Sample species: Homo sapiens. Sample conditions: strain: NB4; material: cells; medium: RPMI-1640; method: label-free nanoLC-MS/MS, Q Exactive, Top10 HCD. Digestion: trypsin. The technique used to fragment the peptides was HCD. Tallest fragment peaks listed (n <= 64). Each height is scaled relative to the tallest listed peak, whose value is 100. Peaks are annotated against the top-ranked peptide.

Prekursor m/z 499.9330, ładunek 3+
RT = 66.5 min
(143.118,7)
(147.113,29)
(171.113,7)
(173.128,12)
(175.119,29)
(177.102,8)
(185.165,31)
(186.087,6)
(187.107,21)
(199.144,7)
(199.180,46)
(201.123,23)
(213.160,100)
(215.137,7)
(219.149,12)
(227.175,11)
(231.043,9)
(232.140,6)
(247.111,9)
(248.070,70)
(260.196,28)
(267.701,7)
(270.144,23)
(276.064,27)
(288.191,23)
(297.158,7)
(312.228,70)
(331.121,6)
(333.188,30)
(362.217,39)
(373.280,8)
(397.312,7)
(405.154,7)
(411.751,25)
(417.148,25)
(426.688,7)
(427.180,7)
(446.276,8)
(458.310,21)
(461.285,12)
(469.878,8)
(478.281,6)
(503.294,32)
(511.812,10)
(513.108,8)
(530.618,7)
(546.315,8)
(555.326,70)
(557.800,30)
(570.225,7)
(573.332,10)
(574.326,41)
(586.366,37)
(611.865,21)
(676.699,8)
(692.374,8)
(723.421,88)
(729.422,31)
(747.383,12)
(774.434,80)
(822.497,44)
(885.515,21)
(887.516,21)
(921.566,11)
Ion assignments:
y1 +R 175.119
y4 +GLI 458.310
y5 +Q 586.366
y6 +H 723.421
y6++ 362.217
y7 +V 822.497
y7++ 411.751
y8 +V 921.566
y8++ 461.285
y9++ +T 511.812
y10++ +S 555.326
y11++ +I 611.865
b2 +N[+0.9840]C[+57.0215] 276.064
y9-NH3++ 503.294
y10-H2O++ 546.315
a2 248.070
ID: N[+0.9840]C[+57.0215]ISTVVHQGLIR 99%
Molecular formula: C63H108N20O20S | Calculated mass: 1496.7769 Da | Error: +0.1 ppm | Bond coverage: 9 of 12 | Source protein: DNA-dependent protein kinase catalytic subunit (PRKDC, P78527)